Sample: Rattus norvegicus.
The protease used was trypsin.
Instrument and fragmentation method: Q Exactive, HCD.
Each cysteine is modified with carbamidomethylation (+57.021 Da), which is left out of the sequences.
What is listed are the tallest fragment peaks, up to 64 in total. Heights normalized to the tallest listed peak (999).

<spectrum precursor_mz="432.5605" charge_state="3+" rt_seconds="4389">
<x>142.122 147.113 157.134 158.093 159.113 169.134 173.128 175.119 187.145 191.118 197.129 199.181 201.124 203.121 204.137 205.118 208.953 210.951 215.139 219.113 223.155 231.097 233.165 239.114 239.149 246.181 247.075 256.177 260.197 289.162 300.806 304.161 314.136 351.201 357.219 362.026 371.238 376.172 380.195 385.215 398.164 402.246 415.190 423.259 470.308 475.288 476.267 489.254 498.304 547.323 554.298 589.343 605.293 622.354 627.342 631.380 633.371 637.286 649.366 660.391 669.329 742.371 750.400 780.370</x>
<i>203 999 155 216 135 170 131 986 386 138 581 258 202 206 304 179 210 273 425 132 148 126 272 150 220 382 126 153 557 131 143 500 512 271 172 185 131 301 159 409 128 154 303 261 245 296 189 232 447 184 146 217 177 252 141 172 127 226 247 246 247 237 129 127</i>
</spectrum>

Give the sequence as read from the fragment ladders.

The precursor m/z of 432.5605 at charge 3+ translates to a neutral mass of 1294.660 Da.

Reading from the C-terminal end, the y series starts at water plus a proton (19.018):
y1 147.113: +128.095 = K
y2 260.197: +113.084 = L/I
y3 423.259: +163.062 = Y
y4 554.298: +131.039 = M
y5 669.329: +115.031 = D
Whole peptide (MH+) minus the last y ion: 626.34 = a gap, not read here

Starting from a proton (1.007), the b series reads from the N-terminus:
b2 256.177: +255.170 = a gap consistent with R + V
b3 385.215: +129.038 = E
b4 498.304: +113.089 = L/I
b5 627.342: +129.038 = E
b6 742.371: +115.029 = D

Combined: [gap 255.170]ELEDMYLK. These steps give only the mass of each gap. Read L as L or I.

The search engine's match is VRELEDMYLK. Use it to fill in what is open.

255.170 = VR (calculated 255.170)
The peptide's calculated mass is 1294.659 Da.

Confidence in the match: almost certain
Ions assigned:
- 147.113: y1
- 260.197: y2
- 498.304: b4
- 385.215: b3
- 423.259: y3
- 669.329: y5
- 470.308: a4
- 742.371: b6
- 239.149: b2-NH3
- 357.219: a3
- 256.177: b2
- 554.298: y4
- 627.342: b5
- 780.370: y6-H2O
Likely co-fragmented peptide: HTHLFALTEVK/3 at m/z 432.58, with b2 239.114, y2 246.181, b3 376.172, y4 476.267, b4 489.254, y6 660.391